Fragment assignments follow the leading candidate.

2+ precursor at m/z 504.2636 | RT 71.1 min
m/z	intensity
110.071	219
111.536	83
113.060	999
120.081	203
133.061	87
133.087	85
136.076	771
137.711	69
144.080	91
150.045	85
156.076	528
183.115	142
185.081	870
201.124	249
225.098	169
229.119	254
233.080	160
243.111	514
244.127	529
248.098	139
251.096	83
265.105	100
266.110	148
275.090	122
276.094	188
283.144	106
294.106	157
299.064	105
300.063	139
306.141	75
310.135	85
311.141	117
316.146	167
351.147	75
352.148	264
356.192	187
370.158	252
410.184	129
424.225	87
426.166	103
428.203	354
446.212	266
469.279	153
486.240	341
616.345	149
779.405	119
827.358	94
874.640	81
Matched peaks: 156.076 is y1, 243.111 is y2, 356.192 is y3, 469.279 is y4, 616.345 is y5, 779.405 is y6, 229.119 is b2, 225.098 is y2-H2O, 201.124 is a2, 424.225 is internal YFL, 426.166 is internal DYF, 110.071 is H immonium, 120.081 is F immonium, 136.076 is Y immonium
Plausible peptides:
  LDYFLLSH [99%]
Modifications: none
Calculated monoisotopic mass: 1006.5124 Da
Explained intensity: 35%
Protein: DNA repair nuclease/redox regulator APEX1 (APEX1, P27695)
Residues: 282-289
Measured neutral mass: 1006.513 Da
Order not fixed by the main ion series: L1-D2

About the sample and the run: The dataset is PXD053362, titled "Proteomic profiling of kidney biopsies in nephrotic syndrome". Sample species: Homo sapiens. Kidney biopsies from children and adults with idiopathic nephrotic syndrome, classified as minimal change disease or focal segmental glomerulosclerosis across three age groups, were laser-microdissected into glomeruli and tubulointerstitium and analysed by label-free proteomics. The aim was to find proteomic patterns related to histological pattern and age. Experimental condition: material: laser-microdissected kidney biopsy tissue (FFPE); clinical group: idiopathic nephrotic syndrome. Protein cleavage by trypsin. The mass spectrometer used was Orbitrap Exploris 480, with HCD as the fragmentation method.